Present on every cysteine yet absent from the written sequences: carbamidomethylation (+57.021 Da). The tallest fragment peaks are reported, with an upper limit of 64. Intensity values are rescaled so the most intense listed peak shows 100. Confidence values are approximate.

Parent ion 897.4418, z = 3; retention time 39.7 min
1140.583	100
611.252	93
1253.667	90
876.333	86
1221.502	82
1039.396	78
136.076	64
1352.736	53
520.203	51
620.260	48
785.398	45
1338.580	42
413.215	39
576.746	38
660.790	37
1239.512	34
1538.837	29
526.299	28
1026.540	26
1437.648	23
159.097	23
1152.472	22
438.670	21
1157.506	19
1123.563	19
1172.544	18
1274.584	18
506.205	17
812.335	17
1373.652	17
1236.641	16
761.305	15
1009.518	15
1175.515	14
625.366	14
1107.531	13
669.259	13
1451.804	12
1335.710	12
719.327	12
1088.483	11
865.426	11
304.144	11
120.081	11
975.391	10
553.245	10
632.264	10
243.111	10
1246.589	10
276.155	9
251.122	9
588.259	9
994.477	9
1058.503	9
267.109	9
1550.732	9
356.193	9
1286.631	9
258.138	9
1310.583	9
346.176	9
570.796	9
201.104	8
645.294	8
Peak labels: y2 (276.155), y3 (413.215), y4 (526.299), y5 (625.366), y6 (785.398), y8 (1026.540), y9 (1140.583), y9^2 (570.796), y10 (1253.667), y11 (1352.736), y12 (1451.804), y13 (1538.837), b2 (304.144), b3^2 (201.104), b5 (632.264), b6 (761.305), b7 (876.333), b7^2 (438.670), b8 (1039.396), b8^2 (520.203), b9 (1152.472), b9^2 (576.746), b10 (1239.512), b10^2 (620.260), b11 (1338.580), b12 (1437.648), b12^2 (719.327), b13 (1550.732), y8-17 (1009.518), y9-17 (1123.563), y10-17 (1236.641), y11-17 (1335.710), b7-64 (812.335), b9-64 (1088.483), b10-64 (1175.515), b10-18 (1221.502), b10-18^2 (611.252), b11-64 (1274.584), b11-18^2 (660.790), b12-64 (1373.652), a11 (1310.583), int NQ (243.111), int HE (267.109), int LNQ (356.193), imm. Y (136.076)
ID: RM[Oxidation]PCAEDYLSVVLNQLCVLHEK 0.99
Monoisotopic mass: 2689.3026 Da; Share of listed intensity explained: 86%; Neutral mass: 2689.304 Da; Order taken from the database: R1-M2, C4-A5, Q15-L16, E21-K22

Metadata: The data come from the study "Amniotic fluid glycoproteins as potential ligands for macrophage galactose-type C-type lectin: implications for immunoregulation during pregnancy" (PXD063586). Taxon: Homo sapiens. The digestion used trypsin. The spectra were recorded on Orbitrap Exploris 480.